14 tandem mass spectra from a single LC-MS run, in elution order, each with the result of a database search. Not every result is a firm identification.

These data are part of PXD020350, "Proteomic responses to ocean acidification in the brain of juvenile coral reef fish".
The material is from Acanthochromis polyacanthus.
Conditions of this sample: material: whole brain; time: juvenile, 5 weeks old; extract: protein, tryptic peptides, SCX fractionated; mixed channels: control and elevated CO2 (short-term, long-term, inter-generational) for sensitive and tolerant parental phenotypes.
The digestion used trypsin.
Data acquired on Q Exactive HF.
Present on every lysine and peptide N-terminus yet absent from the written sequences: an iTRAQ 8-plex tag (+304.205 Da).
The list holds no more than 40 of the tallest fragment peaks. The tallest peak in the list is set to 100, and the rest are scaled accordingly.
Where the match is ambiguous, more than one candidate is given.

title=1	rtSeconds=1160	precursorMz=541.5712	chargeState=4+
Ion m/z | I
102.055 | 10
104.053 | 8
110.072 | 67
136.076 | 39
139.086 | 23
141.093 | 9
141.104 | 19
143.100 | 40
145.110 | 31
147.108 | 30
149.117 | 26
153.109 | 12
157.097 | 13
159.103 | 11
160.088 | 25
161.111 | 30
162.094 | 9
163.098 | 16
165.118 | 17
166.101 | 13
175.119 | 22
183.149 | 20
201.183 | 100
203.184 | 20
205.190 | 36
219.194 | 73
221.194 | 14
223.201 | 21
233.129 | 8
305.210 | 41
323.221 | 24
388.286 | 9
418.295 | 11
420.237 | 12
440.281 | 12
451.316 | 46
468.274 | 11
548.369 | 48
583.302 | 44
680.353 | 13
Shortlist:
  YDPYEKPIPK at M+1, firm, 99%
Ion assignments:
y1+ +K 451.316
y2+ +P 548.369
b1+ +Y 468.274
b2+ +D 583.302
b3+ +P 680.353
a1+ 440.281
imm. E 102.055
imm. Y 136.076
intact tag 305.210

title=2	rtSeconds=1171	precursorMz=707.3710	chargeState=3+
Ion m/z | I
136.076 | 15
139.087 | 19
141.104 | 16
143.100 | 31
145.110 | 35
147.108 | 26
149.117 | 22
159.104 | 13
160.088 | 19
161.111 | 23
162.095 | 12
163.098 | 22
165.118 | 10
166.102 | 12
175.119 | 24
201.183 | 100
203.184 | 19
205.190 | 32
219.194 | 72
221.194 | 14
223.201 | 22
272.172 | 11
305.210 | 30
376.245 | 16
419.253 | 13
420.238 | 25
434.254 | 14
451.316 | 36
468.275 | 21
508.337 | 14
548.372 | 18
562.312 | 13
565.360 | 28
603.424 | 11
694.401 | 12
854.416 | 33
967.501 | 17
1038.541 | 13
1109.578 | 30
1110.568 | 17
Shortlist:
  EQYELAATSEQ(+0.98)GGK, good, 95%
Ion assignments:
y1+ +K 451.316
y2+ +G 508.337
y3+ +G 565.360
y4+ +Q(+0.98) 694.401
b1+ +E 434.254
b2+ +Q 562.312
b4+ +YE 854.416
b5+ +L 967.501
b6+ +A 1038.541
b7+ +A 1109.578
imm. Y 136.076
intact tag 305.210

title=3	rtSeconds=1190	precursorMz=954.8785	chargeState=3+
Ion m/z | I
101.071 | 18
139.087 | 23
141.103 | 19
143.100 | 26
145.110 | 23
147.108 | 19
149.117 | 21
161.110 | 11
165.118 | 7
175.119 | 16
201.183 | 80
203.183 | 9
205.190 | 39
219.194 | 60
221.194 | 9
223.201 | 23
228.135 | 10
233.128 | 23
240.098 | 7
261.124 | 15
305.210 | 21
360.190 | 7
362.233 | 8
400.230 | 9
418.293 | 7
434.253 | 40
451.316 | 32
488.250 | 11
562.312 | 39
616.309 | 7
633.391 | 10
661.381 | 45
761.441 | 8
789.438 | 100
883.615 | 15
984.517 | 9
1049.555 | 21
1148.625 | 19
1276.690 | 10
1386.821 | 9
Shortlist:
  EQVQPYVQQASDTTVKK at M+1, firm, 98%
Ion assignments:
y1+ +K 451.316
y2+ +K 883.615
b1+ +E 434.253
b2+ +Q 562.312
b3+ +V 661.381
b4+ +Q 789.438
b6+ +PY 1049.555
b7+ +V 1148.625
b8+ +Q 1276.690
a3+ 633.391
a4+ 761.441
internal PYV 360.190
internal VQPY 488.250
internal PYVQQ 616.309
imm. Q 101.071
intact tag 305.210

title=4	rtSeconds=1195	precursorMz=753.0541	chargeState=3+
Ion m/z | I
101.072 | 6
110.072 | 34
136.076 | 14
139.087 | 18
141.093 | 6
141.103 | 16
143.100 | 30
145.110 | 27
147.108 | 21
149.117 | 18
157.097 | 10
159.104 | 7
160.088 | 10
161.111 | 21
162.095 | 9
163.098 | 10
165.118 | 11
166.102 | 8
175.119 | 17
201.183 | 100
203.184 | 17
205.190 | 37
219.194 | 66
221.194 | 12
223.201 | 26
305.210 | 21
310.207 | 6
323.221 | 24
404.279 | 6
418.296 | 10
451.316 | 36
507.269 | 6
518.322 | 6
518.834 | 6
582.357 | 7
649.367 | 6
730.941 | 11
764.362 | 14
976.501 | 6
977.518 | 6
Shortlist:
  SDREYVTQEDFMK at M+1, fair, 65%
Ion assignments:
y1+ +K 451.316
y2+ +M 582.357
b2+ +SD 507.269
b10++ 764.362
imm. Q 101.072
imm. Y 136.076

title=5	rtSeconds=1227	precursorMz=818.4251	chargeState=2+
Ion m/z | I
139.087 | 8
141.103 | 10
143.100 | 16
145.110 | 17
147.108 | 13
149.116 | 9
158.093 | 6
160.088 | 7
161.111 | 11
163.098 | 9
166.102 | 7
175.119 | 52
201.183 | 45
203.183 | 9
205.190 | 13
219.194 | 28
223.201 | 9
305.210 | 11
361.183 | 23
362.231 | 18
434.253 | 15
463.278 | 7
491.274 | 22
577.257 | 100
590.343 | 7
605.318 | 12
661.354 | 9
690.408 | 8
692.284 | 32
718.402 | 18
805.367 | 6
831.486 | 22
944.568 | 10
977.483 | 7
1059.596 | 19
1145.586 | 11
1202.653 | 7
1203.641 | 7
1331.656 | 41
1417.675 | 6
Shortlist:
  GEGGILIN(+0.98)SEGER, firm, 99%
Ion assignments:
y1+ +R 175.119
y3+ +GE 361.183
y5+ +SE 577.257
y6+ +N(+0.98) 692.284
y7+ +I 805.367
y11+ 1145.586
b1+ +G 362.231
b2+ +E 491.274
b4+ +GG 605.318
b5+ +I 718.402
b6+ +L 831.486
b7+ +I 944.568
b8+ +N(+0.98) 1059.596
y1-NH3+ 158.093
a2+ 463.278
a5+ 690.408
intact tag 305.210

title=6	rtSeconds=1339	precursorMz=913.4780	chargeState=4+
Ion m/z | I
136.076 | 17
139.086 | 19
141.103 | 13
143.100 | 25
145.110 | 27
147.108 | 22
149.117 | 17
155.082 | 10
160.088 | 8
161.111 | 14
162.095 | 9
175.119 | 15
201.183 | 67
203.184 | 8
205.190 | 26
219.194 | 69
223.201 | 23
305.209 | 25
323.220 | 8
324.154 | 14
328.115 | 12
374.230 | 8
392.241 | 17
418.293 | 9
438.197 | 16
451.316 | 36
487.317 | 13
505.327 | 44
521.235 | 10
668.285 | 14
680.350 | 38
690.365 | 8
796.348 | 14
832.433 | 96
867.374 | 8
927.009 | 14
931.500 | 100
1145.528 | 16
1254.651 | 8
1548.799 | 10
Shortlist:
  SLPDDVPPENTEQAPGLSEDDQQKK at M+1, fair, 75%
  SLPDDVPPEN(+0.98)TEQAPGLSEDDQQKK, speculative, 10%
The extra dalton could be deamidation or an isotope peak.
Ion assignments (best match):
y1+ +K 451.316
y11++ 927.009
b1+ +S 392.241
b2+ +L 505.327
b5+ +PDD 832.433
b6+ +V 931.500
b9+ +PPE 1254.651
b2-H2O+ 487.317
internal PPE 324.154
internal PDD 328.115
internal PPEN 438.197
internal PPENTE 668.285
intact tag 305.209

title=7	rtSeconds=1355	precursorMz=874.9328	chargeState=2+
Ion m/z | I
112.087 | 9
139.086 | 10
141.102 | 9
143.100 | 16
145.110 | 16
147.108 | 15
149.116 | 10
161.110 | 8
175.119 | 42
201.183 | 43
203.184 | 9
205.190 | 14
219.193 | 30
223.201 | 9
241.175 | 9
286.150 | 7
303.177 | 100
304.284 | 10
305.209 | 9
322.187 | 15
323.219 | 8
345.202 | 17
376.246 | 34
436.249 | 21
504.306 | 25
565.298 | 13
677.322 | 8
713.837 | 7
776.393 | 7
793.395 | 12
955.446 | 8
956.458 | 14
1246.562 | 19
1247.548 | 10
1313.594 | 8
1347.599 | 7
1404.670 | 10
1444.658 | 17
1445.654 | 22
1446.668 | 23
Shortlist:
  MEIDYSSTVDQR at M+1, firm, 99%
Ion assignments:
y1+ +R 175.119
y2+ +Q 303.177
y8+ 955.446
b1+ +M 436.249
b2+ +E 565.298
b4+ +ID 793.395
b5+ +Y 956.458
b10+ 1445.654
y2-NH3+ 286.150
imm. R-NH3 112.087
intact tag 305.209
b10+ isotope 1446.668

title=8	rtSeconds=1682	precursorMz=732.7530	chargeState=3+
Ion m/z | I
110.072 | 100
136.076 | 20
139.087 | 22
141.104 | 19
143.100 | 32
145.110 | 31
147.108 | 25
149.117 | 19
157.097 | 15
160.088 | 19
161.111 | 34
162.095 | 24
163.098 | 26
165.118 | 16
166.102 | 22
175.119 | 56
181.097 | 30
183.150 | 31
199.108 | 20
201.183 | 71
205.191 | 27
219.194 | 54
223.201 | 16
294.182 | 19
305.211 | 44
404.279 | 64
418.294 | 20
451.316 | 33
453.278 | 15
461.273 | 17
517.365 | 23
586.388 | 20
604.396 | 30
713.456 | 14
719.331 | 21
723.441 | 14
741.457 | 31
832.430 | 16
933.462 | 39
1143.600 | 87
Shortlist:
  VLSHPTLPITITAQEDR at M+1, firm, 99%
Ion assignments:
y1+ +R 175.119
y6+ 719.331
y8+ +TI 933.462
y10+ +PI 1143.600
b1+ +V 404.279
b2+ +L 517.365
b3+ +S 604.396
b4+ +H 741.457
b3-H2O+ 586.388
b4-H2O+ 723.441
b6-H2O++ 461.273
a4+ 713.456
internal PT-H2O 181.097
internal PT 199.108
imm. H 110.072
intact tag 305.211

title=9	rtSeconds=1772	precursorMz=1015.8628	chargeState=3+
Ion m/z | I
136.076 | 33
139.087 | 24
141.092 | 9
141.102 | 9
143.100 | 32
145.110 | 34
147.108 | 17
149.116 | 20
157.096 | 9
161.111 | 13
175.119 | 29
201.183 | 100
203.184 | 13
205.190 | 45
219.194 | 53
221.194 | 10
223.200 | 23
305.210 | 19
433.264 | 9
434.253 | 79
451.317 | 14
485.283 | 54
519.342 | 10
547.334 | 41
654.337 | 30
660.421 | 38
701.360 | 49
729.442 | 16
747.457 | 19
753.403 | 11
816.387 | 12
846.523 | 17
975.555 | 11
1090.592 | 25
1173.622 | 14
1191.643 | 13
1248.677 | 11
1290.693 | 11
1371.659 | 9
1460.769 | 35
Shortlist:
  ELLSVEDTVYMPDKDSEPVNR at M+1, firm, 99%
Ion assignments:
y1+ +R 175.119
y4+ +PVN 485.283
y6+ +SE 701.360
y7+ +D 816.387
y8+ +K 1248.677
y10+ +PD 1460.769
b1+ +E 434.253
b2+ +L 547.334
b3+ +L 660.421
b4+ +S 747.457
b5+ +V 846.523
b6+ +E 975.555
b7+ +D 1090.592
b8+ +T 1191.643
b9+ +V 1290.693
b4-H2O+ 729.442
b8-H2O+ 1173.622
a2+ 519.342
imm. Y 136.076
intact tag 305.210

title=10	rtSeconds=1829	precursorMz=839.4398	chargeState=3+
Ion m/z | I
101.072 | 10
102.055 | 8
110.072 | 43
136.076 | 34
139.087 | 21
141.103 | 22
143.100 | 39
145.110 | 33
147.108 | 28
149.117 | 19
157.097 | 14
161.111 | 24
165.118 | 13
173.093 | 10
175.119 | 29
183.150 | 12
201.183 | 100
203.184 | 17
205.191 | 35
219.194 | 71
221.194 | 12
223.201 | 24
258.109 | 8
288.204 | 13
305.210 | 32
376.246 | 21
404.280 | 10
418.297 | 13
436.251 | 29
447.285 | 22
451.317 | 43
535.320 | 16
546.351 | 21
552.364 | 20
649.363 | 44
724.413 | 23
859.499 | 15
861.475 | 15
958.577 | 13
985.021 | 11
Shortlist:
  MVNPIVQEYFEHGDTK at M+1, good, 95%
Ion assignments:
y1+ +K 451.317
y2+ +T 552.364
y4+ +GD 724.413
y5+ +H 861.475
b1+ +M 436.251
b2+ +V 535.320
b3+ +N 649.363
b5+ +PI 859.499
imm. Q 101.072
imm. E 102.055
imm. H 110.072
imm. Y 136.076
intact tag 305.210

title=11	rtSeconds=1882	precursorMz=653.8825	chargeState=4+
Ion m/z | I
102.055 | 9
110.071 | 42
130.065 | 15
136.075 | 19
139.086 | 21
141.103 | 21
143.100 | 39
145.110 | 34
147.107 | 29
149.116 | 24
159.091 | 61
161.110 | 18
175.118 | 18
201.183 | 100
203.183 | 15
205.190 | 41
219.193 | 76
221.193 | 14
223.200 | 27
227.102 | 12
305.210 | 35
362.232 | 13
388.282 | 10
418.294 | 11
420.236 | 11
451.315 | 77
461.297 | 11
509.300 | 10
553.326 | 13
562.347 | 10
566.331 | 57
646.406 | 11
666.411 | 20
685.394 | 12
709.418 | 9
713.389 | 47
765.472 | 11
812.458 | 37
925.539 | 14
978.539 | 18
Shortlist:
  GFGFVLFKEPESVDK at M+1, firm, 99%
Ion assignments:
y1+ +K 451.315
y6+ 978.539
b1+ +G 362.232
b2+ +F 509.300
b4+ +GF 713.389
b5+ +V 812.458
b6+ +L 925.539
a4+ 685.394
internal FKE 709.418
imm. E 102.055
intact tag 305.210

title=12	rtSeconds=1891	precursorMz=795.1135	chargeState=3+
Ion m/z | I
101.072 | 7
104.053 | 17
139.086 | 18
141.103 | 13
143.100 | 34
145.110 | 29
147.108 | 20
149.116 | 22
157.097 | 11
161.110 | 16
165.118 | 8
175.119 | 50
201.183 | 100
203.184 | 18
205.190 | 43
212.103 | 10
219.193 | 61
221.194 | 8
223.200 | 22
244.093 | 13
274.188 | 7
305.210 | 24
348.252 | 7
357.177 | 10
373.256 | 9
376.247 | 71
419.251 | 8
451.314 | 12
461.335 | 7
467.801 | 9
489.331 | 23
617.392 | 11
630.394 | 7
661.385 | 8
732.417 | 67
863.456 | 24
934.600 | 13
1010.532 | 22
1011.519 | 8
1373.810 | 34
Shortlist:
  SIVTDLVSQMDPQGKR at M+1, tentative, 50%
Ion assignments:
y1+ +R 175.119
imm. Q 101.072
imm. M 104.053
intact tag 305.210

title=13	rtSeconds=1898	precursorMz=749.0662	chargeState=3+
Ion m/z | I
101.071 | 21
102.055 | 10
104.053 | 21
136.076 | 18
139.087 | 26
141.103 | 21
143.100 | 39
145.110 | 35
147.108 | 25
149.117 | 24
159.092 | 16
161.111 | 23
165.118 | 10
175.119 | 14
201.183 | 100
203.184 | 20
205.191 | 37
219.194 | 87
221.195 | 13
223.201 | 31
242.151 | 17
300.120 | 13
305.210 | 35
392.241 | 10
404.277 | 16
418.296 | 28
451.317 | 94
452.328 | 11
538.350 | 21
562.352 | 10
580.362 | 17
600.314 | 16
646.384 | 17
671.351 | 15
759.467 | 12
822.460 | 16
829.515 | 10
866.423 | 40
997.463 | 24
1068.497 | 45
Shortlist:
  SMLDDMAIQLNQEK at M+1, firm, 98%
Ion assignments:
y1+ +K 451.317
y2+ +E 580.362
y4+ +NQ 822.460
b1+ +S 392.241
b5+ 866.423
b6+ +M 997.463
b7+ +A 1068.497
y2-H2O+ 562.352
imm. Q 101.071
imm. E 102.055
imm. M 104.053
intact tag 305.210

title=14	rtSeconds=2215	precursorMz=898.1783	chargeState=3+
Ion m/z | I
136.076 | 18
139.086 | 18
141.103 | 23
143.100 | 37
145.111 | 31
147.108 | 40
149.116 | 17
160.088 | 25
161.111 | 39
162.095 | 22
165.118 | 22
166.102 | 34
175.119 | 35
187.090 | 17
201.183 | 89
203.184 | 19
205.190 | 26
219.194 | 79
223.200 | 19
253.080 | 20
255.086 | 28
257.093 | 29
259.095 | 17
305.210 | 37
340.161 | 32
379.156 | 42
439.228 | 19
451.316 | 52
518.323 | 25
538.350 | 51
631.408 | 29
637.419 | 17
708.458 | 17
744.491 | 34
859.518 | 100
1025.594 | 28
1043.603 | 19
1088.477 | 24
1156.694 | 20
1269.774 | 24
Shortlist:
  NVLLDPSLLPGGGAVEM(+15.99)AVSK at M+1, firm, 98%
Ion assignments:
y1+ +K 451.316
y2+ +S 538.350
y3+ +V 637.419
y4+ +A 708.458
b2+ +NV 518.323
b3+ +L 631.408
b4+ +L 744.491
b5+ +D 859.518
b7+ +PS 1043.603
b8+ +L 1156.694
b9+ +L 1269.774
b7-H2O+ 1025.594
internal PGGGA 340.161
internal PGGGAV 439.228
intact tag 305.210